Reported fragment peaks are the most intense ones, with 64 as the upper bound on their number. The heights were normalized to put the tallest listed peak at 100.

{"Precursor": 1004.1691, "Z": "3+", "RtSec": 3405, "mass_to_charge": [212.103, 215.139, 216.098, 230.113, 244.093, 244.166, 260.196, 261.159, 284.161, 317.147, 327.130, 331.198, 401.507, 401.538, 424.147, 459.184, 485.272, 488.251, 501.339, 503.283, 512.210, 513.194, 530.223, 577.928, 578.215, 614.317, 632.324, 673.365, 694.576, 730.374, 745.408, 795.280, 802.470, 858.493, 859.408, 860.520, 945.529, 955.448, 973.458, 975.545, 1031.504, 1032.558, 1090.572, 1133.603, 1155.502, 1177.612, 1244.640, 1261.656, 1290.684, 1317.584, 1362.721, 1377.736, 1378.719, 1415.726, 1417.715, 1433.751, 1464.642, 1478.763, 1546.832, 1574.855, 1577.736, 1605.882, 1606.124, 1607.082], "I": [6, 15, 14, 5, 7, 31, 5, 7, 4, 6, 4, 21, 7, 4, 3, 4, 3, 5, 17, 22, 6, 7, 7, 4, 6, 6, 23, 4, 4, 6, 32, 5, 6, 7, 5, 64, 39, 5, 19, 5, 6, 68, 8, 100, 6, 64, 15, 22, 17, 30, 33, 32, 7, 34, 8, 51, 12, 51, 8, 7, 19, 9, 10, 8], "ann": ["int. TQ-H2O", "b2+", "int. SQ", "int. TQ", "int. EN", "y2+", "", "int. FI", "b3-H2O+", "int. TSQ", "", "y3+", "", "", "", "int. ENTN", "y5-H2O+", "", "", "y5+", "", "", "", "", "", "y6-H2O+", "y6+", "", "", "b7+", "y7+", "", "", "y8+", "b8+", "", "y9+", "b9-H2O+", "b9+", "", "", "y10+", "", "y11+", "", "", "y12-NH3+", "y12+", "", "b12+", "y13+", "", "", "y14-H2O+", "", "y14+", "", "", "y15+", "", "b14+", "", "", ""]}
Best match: ITSQKGDENTNEFIATQTSSILETASPK
Assignment confidence: very strong, 99%
Calculated monoisotopic mass: 3009.4779 Da
Mass error: +2.5 ppm
Intensity explained: 62%
Bond coverage: 18 of 27
Protein: ANK_REP_REGION domain-containing protein (A0A5K4F8D2)
Position in protein: 919-946
Taxon: Schistosoma mansoni
Precursor neutral mass: 3009.485 Da
Stretches of unproven order: I1-T2, S3-D7, T10-E12, T24-A25, P27-K28

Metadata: The sample is from Schistosoma mansoni. Conditions of this sample: material: esophageal fragment; time: adult, 45 days after mouse infection. Digestion was done with trypsin.